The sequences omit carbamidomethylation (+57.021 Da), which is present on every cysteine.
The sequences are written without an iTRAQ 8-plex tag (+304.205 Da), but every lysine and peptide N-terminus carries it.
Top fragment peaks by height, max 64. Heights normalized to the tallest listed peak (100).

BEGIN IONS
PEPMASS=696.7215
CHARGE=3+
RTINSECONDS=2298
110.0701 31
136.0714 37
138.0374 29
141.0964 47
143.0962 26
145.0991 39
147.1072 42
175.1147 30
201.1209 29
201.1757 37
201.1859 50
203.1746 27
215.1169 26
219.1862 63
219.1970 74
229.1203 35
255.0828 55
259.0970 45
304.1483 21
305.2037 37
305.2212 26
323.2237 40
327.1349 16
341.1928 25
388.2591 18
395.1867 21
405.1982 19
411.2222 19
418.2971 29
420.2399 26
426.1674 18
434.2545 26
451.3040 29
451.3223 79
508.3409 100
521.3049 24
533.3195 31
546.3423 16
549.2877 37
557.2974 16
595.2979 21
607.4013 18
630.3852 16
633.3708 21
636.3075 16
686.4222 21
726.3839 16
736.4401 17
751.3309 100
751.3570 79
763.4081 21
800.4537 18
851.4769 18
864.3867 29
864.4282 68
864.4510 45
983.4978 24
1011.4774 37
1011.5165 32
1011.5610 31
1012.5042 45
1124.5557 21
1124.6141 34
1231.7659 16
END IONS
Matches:
1) EDSDLFIIDEVGK, probability 99%
Modified residues: only the fixed ones
Elemental formula: C79[13C]14H150N20[15N]2O31
Mass error: +8.6 ppm
Matched intensity: 26%
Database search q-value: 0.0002
Protein's organism: Arachis hypogaea
Order taken from the database: none
Labelled peaks: y1 = 451.3223, y2 = 508.3409, y3 = 607.4013, y4 = 736.4401, y5 = 851.4769, b1 = 434.2545, b2 = 549.2877, b3 = 636.3075, b4 = 751.3309, b5 = 864.4282, b6 = 1011.4774, b7 = 1124.5557, a6 = 983.4978

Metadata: Taxonomy: Arachis hypogaea. Conditions of this sample: run type: fraction series; material: shell; extract: high-pH reversed-phase peptide fraction; itraq channels: mixed treatment conditions. Protease: trypsin. Instrument = TripleTOF 5600.